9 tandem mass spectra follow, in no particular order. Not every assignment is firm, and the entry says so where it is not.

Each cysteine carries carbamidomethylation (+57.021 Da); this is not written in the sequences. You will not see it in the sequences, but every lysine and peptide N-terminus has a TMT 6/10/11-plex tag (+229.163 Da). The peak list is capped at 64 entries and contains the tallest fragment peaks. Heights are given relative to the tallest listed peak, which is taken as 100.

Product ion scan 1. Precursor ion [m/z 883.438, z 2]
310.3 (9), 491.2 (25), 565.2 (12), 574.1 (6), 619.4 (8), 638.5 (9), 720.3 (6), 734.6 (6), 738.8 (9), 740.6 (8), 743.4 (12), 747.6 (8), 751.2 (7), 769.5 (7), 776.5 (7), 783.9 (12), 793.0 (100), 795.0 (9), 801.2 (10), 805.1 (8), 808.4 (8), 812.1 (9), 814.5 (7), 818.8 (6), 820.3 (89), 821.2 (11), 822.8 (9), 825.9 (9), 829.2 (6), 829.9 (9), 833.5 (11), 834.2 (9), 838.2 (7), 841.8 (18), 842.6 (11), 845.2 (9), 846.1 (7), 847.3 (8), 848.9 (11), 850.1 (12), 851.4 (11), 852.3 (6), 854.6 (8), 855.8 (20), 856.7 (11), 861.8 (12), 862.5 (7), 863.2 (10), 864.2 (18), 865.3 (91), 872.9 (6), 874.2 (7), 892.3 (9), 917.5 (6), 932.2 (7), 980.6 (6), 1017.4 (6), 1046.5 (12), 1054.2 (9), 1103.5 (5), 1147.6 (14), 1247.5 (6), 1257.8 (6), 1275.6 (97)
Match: not identified

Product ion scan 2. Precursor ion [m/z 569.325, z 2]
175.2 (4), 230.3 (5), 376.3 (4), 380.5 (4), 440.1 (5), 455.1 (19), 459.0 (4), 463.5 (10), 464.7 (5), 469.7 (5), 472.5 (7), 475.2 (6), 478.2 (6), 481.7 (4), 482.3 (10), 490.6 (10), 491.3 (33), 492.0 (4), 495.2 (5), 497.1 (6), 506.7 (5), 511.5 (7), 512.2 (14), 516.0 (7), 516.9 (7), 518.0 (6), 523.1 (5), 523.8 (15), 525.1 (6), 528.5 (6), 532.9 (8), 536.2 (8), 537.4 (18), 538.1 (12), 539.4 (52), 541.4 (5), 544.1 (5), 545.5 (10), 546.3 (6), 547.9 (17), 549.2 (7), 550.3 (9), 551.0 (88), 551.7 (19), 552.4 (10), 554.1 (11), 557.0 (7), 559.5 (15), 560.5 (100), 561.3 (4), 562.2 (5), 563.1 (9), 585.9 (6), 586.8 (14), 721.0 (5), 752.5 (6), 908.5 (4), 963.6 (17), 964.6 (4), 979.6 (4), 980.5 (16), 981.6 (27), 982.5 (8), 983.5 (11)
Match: no peptide assigned

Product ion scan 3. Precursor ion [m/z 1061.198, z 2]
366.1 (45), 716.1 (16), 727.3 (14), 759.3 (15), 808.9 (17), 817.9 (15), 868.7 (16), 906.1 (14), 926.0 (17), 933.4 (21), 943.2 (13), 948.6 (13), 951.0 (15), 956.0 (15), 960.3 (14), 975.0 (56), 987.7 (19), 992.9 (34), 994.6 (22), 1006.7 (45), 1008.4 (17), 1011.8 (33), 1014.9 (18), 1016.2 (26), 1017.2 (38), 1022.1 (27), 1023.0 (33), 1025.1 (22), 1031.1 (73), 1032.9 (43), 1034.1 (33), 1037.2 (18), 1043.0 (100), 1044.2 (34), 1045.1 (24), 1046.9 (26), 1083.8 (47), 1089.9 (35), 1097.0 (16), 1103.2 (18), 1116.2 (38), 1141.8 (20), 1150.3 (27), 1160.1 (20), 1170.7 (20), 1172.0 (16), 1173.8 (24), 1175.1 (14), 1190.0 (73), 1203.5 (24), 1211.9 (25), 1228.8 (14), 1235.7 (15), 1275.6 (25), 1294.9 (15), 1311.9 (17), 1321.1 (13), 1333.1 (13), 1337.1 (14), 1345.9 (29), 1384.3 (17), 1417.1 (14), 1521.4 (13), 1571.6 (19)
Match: no reliable match

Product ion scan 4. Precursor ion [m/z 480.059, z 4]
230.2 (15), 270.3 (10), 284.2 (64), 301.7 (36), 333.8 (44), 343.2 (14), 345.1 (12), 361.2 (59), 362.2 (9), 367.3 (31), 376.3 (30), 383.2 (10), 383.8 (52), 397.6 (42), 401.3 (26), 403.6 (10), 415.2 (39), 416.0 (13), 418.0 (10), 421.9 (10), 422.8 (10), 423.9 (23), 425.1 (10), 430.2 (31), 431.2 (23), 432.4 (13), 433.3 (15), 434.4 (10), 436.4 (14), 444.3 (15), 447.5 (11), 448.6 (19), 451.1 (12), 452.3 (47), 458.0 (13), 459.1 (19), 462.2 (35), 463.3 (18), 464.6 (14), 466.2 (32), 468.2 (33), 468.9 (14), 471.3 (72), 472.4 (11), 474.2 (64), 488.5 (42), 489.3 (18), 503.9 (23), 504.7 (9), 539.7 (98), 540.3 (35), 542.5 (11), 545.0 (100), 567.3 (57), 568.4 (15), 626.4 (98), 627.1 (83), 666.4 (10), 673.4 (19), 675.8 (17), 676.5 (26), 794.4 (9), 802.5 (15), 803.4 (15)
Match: SLHVYLEKLK - 95%
Molecular formula: C82[13C]12H156N17[15N]3O21 | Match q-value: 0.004 | Order taken from the database: S1-L2, L6-L9
Explained peaks:
230.2 15 unknown
270.3 10 unknown
284.2 64 b3^2
301.7 36 unknown
333.8 44 b4^2
343.2 14 unknown
345.1 12 unknown
361.2 59 unknown
362.2 9 unknown
367.3 31 unknown
376.3 30 y1
383.2 10 unknown
383.8 52 unknown
397.6 42 unknown
401.3 26 unknown
403.6 10 unknown
415.2 39 b5^2
416.0 13 unknown
418.0 10 unknown
421.9 10 unknown
422.8 10 unknown
423.9 23 unknown
425.1 10 unknown
430.2 31 b2
431.2 23 unknown
432.4 13 unknown
433.3 15 unknown
434.4 10 unknown
436.4 14 unknown
444.3 15 unknown
447.5 11 unknown
448.6 19 unknown
451.1 12 unknown
452.3 47 unknown
458.0 13 unknown
459.1 19 unknown
462.2 35 unknown
463.3 18 unknown
464.6 14 unknown
466.2 32 unknown
468.2 33 unknown
468.9 14 unknown
471.3 72 unknown
472.4 11 unknown
474.2 64 unknown
488.5 42 unknown
489.3 18 unknown
503.9 23 unknown
504.7 9 unknown
539.7 98 unknown
540.3 35 unknown
542.5 11 unknown
545.0 100 y5^2
567.3 57 b3
568.4 15 b3 isotope
626.4 98 y6^2
627.1 83 unknown
666.4 10 b4
673.4 19 unknown
675.8 17 unknown
676.5 26 unknown
794.4 9 unknown
802.5 15 unknown
803.4 15 unknown

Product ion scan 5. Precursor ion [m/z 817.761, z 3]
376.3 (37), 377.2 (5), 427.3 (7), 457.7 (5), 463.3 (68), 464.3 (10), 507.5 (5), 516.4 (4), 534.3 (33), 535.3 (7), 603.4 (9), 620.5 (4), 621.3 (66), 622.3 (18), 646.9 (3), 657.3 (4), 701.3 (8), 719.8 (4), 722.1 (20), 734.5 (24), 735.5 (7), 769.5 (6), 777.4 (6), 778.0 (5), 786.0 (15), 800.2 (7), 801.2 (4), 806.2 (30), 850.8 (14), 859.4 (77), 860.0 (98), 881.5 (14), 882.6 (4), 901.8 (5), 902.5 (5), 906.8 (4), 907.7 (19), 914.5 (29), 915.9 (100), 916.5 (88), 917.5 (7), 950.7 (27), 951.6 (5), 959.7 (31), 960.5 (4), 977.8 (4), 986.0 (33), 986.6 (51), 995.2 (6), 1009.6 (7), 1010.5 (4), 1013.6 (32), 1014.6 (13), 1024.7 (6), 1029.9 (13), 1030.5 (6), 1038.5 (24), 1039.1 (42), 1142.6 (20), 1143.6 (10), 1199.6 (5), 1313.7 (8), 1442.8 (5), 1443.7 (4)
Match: no confident match

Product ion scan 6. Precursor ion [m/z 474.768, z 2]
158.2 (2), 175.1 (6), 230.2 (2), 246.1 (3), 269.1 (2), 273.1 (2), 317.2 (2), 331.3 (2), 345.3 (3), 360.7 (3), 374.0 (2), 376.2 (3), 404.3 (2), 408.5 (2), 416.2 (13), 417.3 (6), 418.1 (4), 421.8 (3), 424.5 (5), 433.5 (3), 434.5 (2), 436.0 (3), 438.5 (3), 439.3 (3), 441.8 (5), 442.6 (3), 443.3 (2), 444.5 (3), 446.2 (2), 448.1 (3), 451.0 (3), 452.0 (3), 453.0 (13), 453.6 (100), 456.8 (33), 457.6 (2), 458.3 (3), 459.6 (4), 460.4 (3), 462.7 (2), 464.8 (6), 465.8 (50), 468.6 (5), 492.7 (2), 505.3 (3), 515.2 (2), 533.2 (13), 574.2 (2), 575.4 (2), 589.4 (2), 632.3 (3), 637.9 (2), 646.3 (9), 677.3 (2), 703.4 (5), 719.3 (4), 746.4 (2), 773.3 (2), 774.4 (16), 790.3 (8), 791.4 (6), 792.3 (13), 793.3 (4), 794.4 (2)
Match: STDIGAR - 70%
Explained peaks:
158.2 2 unknown
175.1 6 y1
230.2 2 unknown
246.1 3 y2
269.1 2 unknown
273.1 2 unknown
317.2 2 unknown
331.3 2 unknown
345.3 3 unknown
360.7 3 unknown
374.0 2 unknown
376.2 3 unknown
404.3 2 unknown
408.5 2 unknown
416.2 13 y4
417.3 6 unknown
418.1 4 unknown
421.8 3 unknown
424.5 5 unknown
433.5 3 unknown
434.5 2 unknown
436.0 3 unknown
438.5 3 unknown
439.3 3 unknown
441.8 5 unknown
442.6 3 unknown
443.3 2 unknown
444.5 3 unknown
446.2 2 unknown
448.1 3 unknown
451.0 3 unknown
452.0 3 unknown
453.0 13 unknown
453.6 100 unknown
456.8 33 unknown
457.6 2 unknown
458.3 3 unknown
459.6 4 unknown
460.4 3 unknown
462.7 2 unknown
464.8 6 unknown
465.8 50 parent-18^2
468.6 5 unknown
492.7 2 unknown
505.3 3 a3
515.2 2 b3-18
533.2 13 b3
574.2 2 unknown
575.4 2 unknown
589.4 2 unknown
632.3 3 y6
637.9 2 unknown
646.3 9 b4
677.3 2 unknown
703.4 5 b5
719.3 4 unknown
746.4 2 unknown
773.3 2 unknown
774.4 16 b6
790.3 8 unknown
791.4 6 unknown
792.3 13 unknown
793.3 4 unknown
794.4 2 unknown

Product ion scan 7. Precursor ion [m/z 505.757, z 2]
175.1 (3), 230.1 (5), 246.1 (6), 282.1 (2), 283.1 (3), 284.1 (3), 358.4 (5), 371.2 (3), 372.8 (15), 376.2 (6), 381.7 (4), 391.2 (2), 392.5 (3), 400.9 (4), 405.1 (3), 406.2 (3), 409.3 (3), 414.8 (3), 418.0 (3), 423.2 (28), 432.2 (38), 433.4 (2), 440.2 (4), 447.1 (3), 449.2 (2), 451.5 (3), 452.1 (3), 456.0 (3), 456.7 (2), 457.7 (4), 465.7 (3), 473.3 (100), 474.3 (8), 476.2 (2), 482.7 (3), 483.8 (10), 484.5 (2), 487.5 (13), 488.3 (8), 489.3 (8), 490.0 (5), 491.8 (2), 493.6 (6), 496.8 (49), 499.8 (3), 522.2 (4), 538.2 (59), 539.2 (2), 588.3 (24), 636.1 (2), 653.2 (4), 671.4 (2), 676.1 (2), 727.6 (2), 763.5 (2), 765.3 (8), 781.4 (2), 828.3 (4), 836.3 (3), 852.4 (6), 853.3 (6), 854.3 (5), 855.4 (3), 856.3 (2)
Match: unidentified

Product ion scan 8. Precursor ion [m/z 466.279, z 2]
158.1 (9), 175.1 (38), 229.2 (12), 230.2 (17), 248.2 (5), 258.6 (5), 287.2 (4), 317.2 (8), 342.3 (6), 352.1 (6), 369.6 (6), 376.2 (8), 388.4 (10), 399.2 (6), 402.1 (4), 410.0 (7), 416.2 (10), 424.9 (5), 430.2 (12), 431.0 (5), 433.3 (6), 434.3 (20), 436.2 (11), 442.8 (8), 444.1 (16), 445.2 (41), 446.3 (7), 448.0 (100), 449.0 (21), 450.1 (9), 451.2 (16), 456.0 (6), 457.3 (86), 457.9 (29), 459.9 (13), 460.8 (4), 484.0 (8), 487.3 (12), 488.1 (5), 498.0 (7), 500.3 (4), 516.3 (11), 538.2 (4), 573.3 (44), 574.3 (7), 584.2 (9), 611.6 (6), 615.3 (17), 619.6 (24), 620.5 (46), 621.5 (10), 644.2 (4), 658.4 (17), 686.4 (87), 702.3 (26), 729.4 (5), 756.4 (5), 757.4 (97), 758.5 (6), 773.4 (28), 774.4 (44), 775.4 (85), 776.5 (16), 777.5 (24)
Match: SQAGLAR - 85%
Molecular formula: C36[13C]4H71N12[15N]O12 | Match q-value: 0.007 | Order taken from the database: none
Explained peaks:
158.1 9 y1-17
175.1 38 y1
229.2 12 y2-17
230.2 17 unknown
248.2 5 unknown
258.6 5 unknown
287.2 4 unknown
317.2 8 b1
342.3 6 unknown
352.1 6 unknown
369.6 6 unknown
376.2 8 unknown
388.4 10 unknown
399.2 6 y4-17
402.1 4 unknown
410.0 7 unknown
416.2 10 y4
424.9 5 unknown
430.2 12 unknown
431.0 5 unknown
433.3 6 unknown
434.3 20 unknown
436.2 11 unknown
442.8 8 unknown
444.1 16 unknown
445.2 41 b2
446.3 7 b2 isotope
448.0 100 unknown
449.0 21 unknown
450.1 9 unknown
451.2 16 unknown
456.0 6 unknown
457.3 86 parent-18^2
457.9 29 unknown
459.9 13 unknown
460.8 4 unknown
484.0 8 unknown
487.3 12 y5
488.1 5 y5 isotope
498.0 7 unknown
500.3 4 unknown
516.3 11 b3
538.2 4 unknown
573.3 44 b4
574.3 7 b4 isotope
584.2 9 unknown
611.6 6 unknown
615.3 17 y6
619.6 24 unknown
620.5 46 unknown
621.5 10 unknown
644.2 4 unknown
658.4 17 a5
686.4 87 b5
702.3 26 unknown
729.4 5 unknown
756.4 5 unknown
757.4 97 b6
758.5 6 b6 isotope
773.4 28 unknown
774.4 44 unknown
775.4 85 unknown
776.5 16 unknown
777.5 24 unknown

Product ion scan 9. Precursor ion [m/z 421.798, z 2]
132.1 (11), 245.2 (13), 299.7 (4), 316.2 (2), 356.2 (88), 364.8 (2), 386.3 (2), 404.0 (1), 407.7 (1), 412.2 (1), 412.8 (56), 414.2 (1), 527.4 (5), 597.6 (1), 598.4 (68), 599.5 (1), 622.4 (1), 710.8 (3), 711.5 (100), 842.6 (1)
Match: no peptide assigned

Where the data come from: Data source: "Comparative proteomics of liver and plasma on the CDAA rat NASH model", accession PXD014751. Organism: Rattus norvegicus. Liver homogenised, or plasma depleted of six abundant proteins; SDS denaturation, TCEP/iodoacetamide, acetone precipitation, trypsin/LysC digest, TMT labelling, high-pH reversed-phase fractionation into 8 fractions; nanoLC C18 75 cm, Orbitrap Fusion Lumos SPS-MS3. The sample: strain: Han Wistar (RjHan:WI); time: 12 weeks on diet; diet: CDAA and CSAA animals mixed in one TMT plex. The proteins underwent trypsin digestion. Acquired on Orbitrap Fusion Lumos with CID. Low-resolution MS/MS; allow 0.5 m/z on fragment masses.